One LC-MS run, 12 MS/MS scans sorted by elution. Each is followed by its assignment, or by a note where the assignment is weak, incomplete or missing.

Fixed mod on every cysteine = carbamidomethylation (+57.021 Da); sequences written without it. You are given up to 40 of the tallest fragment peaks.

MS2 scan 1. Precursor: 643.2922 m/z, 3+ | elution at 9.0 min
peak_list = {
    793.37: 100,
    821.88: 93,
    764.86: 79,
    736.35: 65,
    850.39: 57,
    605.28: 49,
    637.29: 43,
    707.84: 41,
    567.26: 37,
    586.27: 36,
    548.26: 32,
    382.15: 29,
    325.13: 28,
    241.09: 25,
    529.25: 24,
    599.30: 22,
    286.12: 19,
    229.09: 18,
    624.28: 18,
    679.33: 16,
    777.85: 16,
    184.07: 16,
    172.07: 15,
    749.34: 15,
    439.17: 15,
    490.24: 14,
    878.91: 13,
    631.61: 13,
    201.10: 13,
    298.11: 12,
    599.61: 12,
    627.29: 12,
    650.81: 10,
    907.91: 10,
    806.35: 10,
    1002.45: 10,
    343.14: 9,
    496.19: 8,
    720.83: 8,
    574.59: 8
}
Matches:
* GGGGGGGGGGGGGR(me2)GGGGFHSGGNR [0.85]
* something unlisted [0.15]
Theoretical neutral mass: 1926.8542 Da
Precursor error: +0.3 ppm
Cleavages seen: 12 of 24
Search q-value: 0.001
Taxon: Homo sapiens
Explained peaks: {"b3": 172.07, "a4": 201.10, "b4": 229.09, "b5": 286.12, "b6-H2O": 325.13, "b6": 343.14, "b7-H2O": 382.15, "b8-H2O": 439.17, "y5": 490.24, "b9-H2O": 496.19, "y22+++": 586.27, "y23+++": 605.28, "precursor-H2O+++": 637.29, "y14++": 650.81, "y15++": 679.33, "y16++": 707.84, "y17++": 736.35, "y18++": 764.86, "y19++": 793.37, "y20++": 821.88, "y21++": 850.39, "y22++": 878.91, "y11": 1002.45}

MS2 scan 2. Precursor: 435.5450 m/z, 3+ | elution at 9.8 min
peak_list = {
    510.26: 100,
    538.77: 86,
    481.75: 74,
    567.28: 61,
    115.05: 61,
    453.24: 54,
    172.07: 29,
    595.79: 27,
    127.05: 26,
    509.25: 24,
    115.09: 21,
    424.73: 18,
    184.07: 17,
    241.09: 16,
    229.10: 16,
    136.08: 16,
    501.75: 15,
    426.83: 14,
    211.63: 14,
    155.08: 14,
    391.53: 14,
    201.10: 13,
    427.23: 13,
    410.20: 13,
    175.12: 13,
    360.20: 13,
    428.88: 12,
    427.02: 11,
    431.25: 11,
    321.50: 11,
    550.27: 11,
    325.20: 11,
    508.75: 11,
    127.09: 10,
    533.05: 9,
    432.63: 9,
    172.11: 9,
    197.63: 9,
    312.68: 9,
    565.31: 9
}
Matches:
* GGGGGGGGGNFR(me2)GGGR [0.80]
* something unlisted [0.20]
Explained peaks: {"b2": 115.05, "b3": 172.07, "y1": 175.12, "a4": 201.10, "b4": 229.10, "y8++": 424.73, "y9++": 453.24, "y10++": 481.75, "y11-NH3++": 501.75, "y11++": 510.26, "y12++": 538.77, "y13++": 567.28, "y14++": 595.79}

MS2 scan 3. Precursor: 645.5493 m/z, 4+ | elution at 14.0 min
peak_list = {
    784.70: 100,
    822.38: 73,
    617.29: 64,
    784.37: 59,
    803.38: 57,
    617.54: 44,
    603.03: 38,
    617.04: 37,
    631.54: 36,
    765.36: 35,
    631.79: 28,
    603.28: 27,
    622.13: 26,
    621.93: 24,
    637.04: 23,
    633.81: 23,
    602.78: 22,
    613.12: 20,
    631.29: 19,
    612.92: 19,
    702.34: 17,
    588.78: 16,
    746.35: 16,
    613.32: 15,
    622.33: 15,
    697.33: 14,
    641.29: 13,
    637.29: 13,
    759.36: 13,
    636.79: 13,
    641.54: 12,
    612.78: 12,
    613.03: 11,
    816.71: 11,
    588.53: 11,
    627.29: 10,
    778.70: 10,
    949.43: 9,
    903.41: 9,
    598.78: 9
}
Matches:
* GGGGGGFNR(me)GGSSNHFR(me)GGGGGGGGGNFR [0.35]
* something unlisted [0.65]
Explained peaks: {"y26++++": 602.78, "y26++++ M+1": 603.03, "y26++++ M+2": 603.28, "y27++++": 617.04, "y27++++ M+1": 617.29, "y27++++ M+2": 617.54, "y28++++": 631.29, "y28++++ M+1": 631.54, "y28++++ M+2": 631.79, "y14++": 633.81, "precursor-NH3++++": 641.29, "precursor-NH3++++ M+1": 641.54, "y22+++": 697.33, "y15++": 702.34, "y23+++": 746.35, "y16++": 759.36, "y24+++": 765.36, "y25+++": 784.37, "y25+++ M+1": 784.70, "y26+++": 803.38, "y27+++": 822.38, "y20++": 903.41, "y12": 949.43}

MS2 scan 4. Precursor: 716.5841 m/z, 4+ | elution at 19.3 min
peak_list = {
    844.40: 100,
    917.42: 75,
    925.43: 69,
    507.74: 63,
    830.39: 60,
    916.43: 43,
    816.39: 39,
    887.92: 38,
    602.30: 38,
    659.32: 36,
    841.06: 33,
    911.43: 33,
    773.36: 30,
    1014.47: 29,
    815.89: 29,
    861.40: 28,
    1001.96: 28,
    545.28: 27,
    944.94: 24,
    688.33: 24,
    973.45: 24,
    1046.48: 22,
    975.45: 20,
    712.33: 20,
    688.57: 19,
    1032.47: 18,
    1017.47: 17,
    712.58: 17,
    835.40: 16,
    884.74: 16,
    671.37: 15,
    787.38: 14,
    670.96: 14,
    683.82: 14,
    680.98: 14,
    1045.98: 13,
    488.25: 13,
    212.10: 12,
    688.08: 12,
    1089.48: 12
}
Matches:
* GGPMGR(me2)GGYGGGGSGGGGR(me2)GGFPSGGGGGGGQQR [0.80]
* something unlisted [0.20]
Explained peaks: {"b3": 212.10, "y4": 488.25, "y12++": 507.74, "y5": 545.28, "y6": 602.30, "y7": 659.32, "y32++++": 688.08, "y32++++ M+1": 688.33, "y32++++ M+2": 688.57, "y9": 773.36, "y18++": 787.38, "y19++": 815.89, "y19++ M+1": 816.39, "y10": 830.39, "y20-H2O++": 835.40, "y30+++": 841.06, "y20++": 844.40, "b9": 861.40, "y31+++": 884.74, "y21++": 887.92, "y22++": 916.43, "y11": 917.42, "b22++": 925.43, "y23++": 944.94, "y24++": 973.45, "b11": 975.45, "y25++": 1001.96, "y12": 1014.47, "b24++": 1017.47, "b12": 1032.47, "b25++": 1045.98, "b25++ M+1": 1046.48, "b13": 1089.48}

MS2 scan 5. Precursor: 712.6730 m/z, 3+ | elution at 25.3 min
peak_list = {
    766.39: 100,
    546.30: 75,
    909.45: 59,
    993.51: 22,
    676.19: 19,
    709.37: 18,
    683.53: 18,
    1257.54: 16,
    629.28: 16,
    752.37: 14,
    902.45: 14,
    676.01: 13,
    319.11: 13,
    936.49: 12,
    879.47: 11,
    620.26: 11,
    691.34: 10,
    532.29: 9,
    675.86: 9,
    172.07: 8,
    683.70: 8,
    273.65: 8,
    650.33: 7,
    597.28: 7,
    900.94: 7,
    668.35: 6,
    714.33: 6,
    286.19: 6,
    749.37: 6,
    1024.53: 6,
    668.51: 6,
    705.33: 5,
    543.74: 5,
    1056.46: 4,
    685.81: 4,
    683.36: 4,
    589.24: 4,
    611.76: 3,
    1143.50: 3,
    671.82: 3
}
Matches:
* GNM(ox)PQR(me)GGGGGGSGGIGYPYPR(me) [0.80]
* something unlisted [0.20]
Explained peaks: {"b2": 172.07, "y4++": 273.65, "y2": 286.19, "b3": 319.11, "y4": 546.30, "b15-H2O++": 620.26, "b15++": 629.28, "b16++": 685.81, "precursor-CH4SO+++": 691.34, "b17-H2O++": 705.33, "y5": 709.37, "b6": 714.33, "y6-NH3": 749.37, "y6": 766.39, "y7": 879.47, "y19-NH3++": 900.94, "y19++": 909.45, "y8": 936.49, "y9": 993.51, "b12": 1056.46, "b13": 1143.50, "b15": 1257.54}

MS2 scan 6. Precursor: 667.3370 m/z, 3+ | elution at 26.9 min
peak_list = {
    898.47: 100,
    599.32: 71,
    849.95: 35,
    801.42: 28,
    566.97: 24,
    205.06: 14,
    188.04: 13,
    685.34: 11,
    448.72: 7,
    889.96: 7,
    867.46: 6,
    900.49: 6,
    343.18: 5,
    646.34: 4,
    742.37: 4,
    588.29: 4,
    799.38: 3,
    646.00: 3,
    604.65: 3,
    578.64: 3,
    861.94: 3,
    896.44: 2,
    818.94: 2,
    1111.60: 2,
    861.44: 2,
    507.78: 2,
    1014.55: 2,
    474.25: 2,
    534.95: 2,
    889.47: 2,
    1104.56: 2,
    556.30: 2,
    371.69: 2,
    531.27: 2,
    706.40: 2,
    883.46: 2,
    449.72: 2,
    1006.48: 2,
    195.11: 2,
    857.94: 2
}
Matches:
* GM(ox)PPPLR(me)GGPGGPGGPGGPMGR(me) [0.30]
* something unlisted [0.70]
Explained peaks: {"internal PP": 195.11, "b2": 205.06, "y7++": 343.18, "y8++": 371.69, "y10++": 448.72, "y4": 474.25, "y5": 531.27, "y19+++": 566.97, "y6": 588.29, "y20+++": 599.32, "precursor-CH4SO+++": 646.00, "precursor-CH4SO+++ M+1": 646.34, "y7": 685.34, "y8": 742.37, "y9": 799.38, "y18++": 801.42, "y19++": 849.95, "y20-NH3++": 889.96, "y10": 896.44, "y20++": 898.47, "b12": 1104.56}

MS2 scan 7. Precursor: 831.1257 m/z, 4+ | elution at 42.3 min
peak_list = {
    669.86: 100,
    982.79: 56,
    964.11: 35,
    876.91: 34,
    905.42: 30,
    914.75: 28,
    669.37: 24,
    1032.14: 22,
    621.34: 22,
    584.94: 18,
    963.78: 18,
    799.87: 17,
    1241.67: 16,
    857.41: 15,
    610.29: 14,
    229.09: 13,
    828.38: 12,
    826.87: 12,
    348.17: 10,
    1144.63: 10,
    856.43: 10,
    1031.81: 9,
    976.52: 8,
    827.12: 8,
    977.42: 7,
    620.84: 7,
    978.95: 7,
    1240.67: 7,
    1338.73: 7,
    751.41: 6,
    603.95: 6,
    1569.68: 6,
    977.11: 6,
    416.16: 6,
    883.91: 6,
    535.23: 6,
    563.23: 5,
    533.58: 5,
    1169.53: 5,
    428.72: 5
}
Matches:
* GGNFGFGDSR(me2)GGGGNFGPGPGSNFR(me2)GGSDGYGSGR [0.35]
* something unlisted [0.65]
Explained peaks: {"b3": 229.09, "b5-NH3": 416.16, "y16+++": 533.58, "b6-NH3": 563.23, "y18+++": 584.94, "y19+++": 603.95, "y16++": 799.87, "precursor-NH3++++": 826.87, "precursor-NH3++++ M+1": 827.12, "y17++": 828.38, "y27+++": 857.41, "y18++": 876.91, "y19++": 905.42, "y29+++": 914.75, "y30+++": 963.78, "y30+++ M+1": 964.11, "y20++": 978.95, "y32+++": 1031.81, "y32+++ M+1": 1032.14, "b17": 1569.68}

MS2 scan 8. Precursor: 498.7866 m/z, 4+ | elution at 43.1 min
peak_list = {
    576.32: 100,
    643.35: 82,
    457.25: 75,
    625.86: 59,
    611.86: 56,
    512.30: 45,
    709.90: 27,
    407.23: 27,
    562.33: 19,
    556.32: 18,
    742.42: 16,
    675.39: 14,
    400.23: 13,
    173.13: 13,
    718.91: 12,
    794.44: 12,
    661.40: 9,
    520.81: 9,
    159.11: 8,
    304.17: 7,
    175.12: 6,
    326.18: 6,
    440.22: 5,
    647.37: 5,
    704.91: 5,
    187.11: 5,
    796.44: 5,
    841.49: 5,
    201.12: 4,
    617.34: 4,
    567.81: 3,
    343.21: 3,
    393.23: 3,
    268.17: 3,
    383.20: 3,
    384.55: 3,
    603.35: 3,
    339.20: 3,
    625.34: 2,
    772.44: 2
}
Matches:
* GR(me)GGR(me)GPFPLQVVSVGGPAR [0.35]
* something unlisted [0.65]
Explained peaks: {"internal VS-CO": 159.11, "y1": 175.12, "internal VS": 187.11, "b9+++": 304.17, "y3-NH3": 326.18, "internal PLQ": 339.20, "y3": 343.21, "y4-NH3": 383.20, "b11+++": 384.55, "y4": 400.23, "b8++": 407.23, "y5-NH3": 440.22, "y5": 457.25, "y6": 556.32, "b11-NH3++": 567.81, "b11++": 576.32, "b12-NH3++": 617.34, "y7-H2O": 625.34, "b12++": 625.86, "y7": 643.35, "b13++": 675.39, "b14-H2O++": 709.90, "b14++": 718.91, "y8": 742.42, "y9": 841.49}

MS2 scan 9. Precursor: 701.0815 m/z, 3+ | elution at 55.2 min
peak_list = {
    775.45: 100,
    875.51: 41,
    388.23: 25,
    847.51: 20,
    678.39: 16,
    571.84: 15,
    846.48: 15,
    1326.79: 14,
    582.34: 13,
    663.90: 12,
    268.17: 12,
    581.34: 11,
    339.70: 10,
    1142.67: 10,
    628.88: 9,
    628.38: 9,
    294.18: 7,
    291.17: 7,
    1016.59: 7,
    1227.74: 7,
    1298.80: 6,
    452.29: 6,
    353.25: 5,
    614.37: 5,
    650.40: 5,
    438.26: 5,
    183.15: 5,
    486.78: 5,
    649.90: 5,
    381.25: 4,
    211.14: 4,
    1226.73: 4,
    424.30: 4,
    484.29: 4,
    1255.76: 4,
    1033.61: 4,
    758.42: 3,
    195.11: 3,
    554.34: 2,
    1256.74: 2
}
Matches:
* GR(me)SGPLPPVPLGIAPPPPTPR(me) [0.80]
* something unlisted [0.20]
Explained peaks: {"internal PL-CO": 183.15, "internal PP": 195.11, "internal PL": 211.14, "internal GPL": 268.17, "y5++": 291.17, "internal PPV": 294.18, "y6++": 339.70, "internal PLGI": 381.25, "y7++": 388.23, "b9++": 438.26, "internal PLGIA": 452.29, "y4": 484.29, "b10++": 486.78, "a6": 554.34, "b12++": 571.84, "y5": 581.34, "b6": 582.34, "b13++": 628.38, "b13++ M+1": 628.88, "b14++": 663.90, "y6": 678.39, "b8-H2O": 758.42, "y7": 775.45, "y8": 846.48, "b9": 875.51, "y10": 1016.59, "b12": 1142.67, "y12": 1226.73, "b13": 1255.76, "a14": 1298.80, "b14": 1326.79}

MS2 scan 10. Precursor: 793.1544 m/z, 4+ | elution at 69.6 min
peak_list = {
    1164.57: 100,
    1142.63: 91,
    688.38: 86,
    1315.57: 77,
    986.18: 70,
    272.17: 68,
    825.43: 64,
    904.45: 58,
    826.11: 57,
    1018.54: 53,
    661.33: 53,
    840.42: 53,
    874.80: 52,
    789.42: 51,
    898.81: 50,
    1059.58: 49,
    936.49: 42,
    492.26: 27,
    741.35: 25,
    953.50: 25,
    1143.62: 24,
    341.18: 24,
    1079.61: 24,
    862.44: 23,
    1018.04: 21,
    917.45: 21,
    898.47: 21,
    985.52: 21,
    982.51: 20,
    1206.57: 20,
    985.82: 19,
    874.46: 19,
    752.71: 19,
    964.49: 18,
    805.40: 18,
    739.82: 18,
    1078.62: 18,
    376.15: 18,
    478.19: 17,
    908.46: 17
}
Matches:
* TNFDAFPDKVAIQLNDTHPSLAIPELM(ox)R [0.40]
* something unlisted [0.60]
Explained peaks: {"internal PDK": 341.18, "b4": 478.19, "y5": 661.33, "y14++": 805.40, "y22+++": 825.43, "y23+++": 874.46, "y23+++ M+1": 874.80, "y16-NH3++": 917.45, "y25+++": 936.49, "y17++": 982.51, "y26+++": 985.52, "y18++": 1018.04, "y10-CH4SO": 1078.62, "y10": 1142.63, "b11": 1206.57}

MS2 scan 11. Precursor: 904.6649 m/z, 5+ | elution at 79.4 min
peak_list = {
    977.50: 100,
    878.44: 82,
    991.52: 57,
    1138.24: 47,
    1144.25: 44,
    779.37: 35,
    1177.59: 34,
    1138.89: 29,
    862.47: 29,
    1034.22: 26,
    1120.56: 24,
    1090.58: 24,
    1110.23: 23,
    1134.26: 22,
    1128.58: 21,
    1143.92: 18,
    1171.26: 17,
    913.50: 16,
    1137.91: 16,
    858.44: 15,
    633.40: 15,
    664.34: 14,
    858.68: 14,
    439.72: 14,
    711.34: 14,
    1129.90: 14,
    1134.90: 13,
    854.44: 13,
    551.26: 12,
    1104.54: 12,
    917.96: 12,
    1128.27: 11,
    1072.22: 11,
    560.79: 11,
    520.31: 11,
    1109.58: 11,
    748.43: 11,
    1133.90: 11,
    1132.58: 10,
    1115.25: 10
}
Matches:
* LGEHNIDVLEGNEQFINAAK(me2)IITHPNFNGNTLDNDIM(ox)LIK [0.30]
* something unlisted [0.70]
Explained peaks: {"b8++": 439.72, "y4": 520.31, "b5": 551.26, "b10++": 560.79, "y5": 633.40, "b6": 664.34, "y6": 748.43, "b7": 779.37, "y7": 862.47, "b8": 878.44, "y8-CH4SO": 913.50, "y16++": 917.96, "y8": 977.50, "b9": 991.52, "b29+++": 1072.22, "y9": 1090.58, "b30+++": 1110.23, "b10": 1120.56, "b31+++": 1143.92, "b31+++ M+1": 1144.25, "b11": 1177.59}

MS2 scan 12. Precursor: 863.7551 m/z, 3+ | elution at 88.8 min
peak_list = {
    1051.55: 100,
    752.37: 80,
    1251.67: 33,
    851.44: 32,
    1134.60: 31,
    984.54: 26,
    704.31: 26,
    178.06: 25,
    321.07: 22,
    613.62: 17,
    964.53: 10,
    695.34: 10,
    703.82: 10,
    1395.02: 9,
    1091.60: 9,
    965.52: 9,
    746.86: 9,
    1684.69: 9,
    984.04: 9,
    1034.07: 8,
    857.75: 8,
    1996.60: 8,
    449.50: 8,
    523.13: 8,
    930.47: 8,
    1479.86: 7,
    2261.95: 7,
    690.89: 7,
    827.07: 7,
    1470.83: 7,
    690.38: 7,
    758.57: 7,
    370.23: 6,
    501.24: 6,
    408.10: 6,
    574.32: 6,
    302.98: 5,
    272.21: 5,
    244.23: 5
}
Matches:
* CCSDVFN(deam)QVVKSISIVGSYVGNR [0.40]
* CCSDVFNQVVKSISIVGSYVGNR via the M+1 peak [0.30]
* CCSDVFNQ(deam)VVKSISIVGSYVGNR [0.25]
Taxon: Saccharomyces cerevisiae
Explained peaks for the leading candidate: {"b2": 321.07, "b3": 408.10, "b4": 523.13, "y13++": 690.38, "y6": 695.34, "b12-H2O++": 704.31, "y7": 752.37, "y8": 851.44, "precursor-H2O+++": 857.75, "y9": 964.53, "y18++": 984.54, "y19++": 1034.07, "y10": 1051.55, "y20++": 1091.60, "y12": 1251.67}

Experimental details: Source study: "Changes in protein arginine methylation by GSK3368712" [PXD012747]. Origin (species): Homo sapiens. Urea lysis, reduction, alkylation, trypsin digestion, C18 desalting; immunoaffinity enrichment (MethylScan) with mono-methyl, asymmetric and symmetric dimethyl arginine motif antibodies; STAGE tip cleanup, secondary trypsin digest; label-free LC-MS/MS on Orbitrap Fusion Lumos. The digestion used trypsin. These are HCD spectra.